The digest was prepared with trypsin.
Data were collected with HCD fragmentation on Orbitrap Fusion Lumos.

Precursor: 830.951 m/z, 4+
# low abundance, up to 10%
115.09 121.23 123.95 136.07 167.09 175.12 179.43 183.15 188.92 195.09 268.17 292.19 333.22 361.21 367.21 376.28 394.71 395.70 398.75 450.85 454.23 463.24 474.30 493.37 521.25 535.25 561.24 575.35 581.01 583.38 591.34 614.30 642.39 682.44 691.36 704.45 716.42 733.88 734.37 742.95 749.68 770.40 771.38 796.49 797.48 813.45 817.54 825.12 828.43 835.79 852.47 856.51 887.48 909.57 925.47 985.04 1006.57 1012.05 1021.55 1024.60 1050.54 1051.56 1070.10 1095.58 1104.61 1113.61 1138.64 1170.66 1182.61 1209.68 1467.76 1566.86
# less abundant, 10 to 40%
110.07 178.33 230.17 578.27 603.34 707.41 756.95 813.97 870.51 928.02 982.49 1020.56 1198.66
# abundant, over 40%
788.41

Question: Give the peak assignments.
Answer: 175.12 is y1 +R; 521.25 is y5; 578.27 is y6 +G; 691.36 is y7 +I; 788.41 is y8 +P; 394.71 is y8^2; 925.47 is y9 +H; 463.24 is y9^2; 982.49 is y10 +G; 1095.58 is y11 +L; 1182.61 is y12 +S; 733.88 is y16^2; 361.21 is b1 +(+229.16)-M; 474.30 is b2 +L; 603.34 is b3 +E; 716.42 is b4 +I; 707.41 is b8^2; 756.95 is b9^2 +V; 813.97 is b10^2 +N; 870.51 is b11^2 +I; 928.02 is b12^2 +N(+0.98); 985.04 is b14^2 +GG; 1020.56 is b15^2 +A; 1070.10 is b16^2 +V; 1113.61 is b17^2 +S; 1198.66 is b19^2 +LG; 561.24 is y6-NH3; 770.40 is y8-H2O; 771.38 is y8-NH3; 454.23 is y9-H2O^2; 1012.05 is b15-NH3^2; 1104.61 is b17-H2O^2; 333.22 is a1; 575.35 is a3; 167.09 is internal-GH-CO; 195.09 is internal-GH; 268.17 is internal-PIG; 583.38 is internal-PQK(+229.16); 682.44 is internal-PQK(+229.16)V; 796.49 is internal-PQK(+229.16)VN; 909.57 is internal-PQK(+229.16)VNI; 110.07 is imm(H); 230.17 is cleaved tag

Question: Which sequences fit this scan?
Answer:
1. (+229.16)-MLEIDPQK(+229.16)VNIN(+0.98)GGAVSLGHPIGMSGAR | near certain

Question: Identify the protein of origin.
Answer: Acetyl-CoA acetyltransferase, mitochondrial (ACAT1, P24752), residues 366 to 393.